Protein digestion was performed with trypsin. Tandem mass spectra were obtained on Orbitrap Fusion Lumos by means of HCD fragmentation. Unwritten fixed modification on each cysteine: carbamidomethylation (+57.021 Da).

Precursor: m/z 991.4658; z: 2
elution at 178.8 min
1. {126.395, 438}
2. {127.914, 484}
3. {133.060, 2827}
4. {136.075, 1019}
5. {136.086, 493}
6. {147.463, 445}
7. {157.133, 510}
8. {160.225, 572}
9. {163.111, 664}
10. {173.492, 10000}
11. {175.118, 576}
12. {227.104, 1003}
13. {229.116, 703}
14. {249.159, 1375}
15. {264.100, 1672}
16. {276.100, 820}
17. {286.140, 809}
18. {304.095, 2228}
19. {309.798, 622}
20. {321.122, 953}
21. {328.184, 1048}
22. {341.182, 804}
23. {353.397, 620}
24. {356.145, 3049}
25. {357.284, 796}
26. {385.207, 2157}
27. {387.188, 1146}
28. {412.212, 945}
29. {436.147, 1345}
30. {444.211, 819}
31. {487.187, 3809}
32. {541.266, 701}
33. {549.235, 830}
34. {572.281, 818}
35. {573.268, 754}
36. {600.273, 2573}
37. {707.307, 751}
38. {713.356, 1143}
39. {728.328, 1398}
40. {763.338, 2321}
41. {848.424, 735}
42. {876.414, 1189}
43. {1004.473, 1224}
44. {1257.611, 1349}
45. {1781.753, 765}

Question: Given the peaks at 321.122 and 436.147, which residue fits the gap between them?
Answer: The gap is 115.025, which matches aspartate (D), residue mass 115.027.

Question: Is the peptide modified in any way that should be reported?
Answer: No modification to report.

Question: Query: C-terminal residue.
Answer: N = asparagine.

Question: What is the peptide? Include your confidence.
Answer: {"IYPEEMIQTGISAIDGMN": 0.99}

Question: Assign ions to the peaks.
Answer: 133.060 is y1; 264.100 is y2; 321.122 is y3; 436.147 is y4; 549.235 is y5; 707.307 is y7; 763.338 is b6; 876.414 is b7; 1004.473 is b8; 304.095 is y3-NH3; 1257.611 is b11-H2O; 249.159 is a2; 848.424 is a7; 286.140 is int. IDG; 356.145 is int. PEE; 387.188 is int. SAID; 487.187 is int. PEEM; 728.328 is int. PEEMIQ; 136.075 is imm(Y)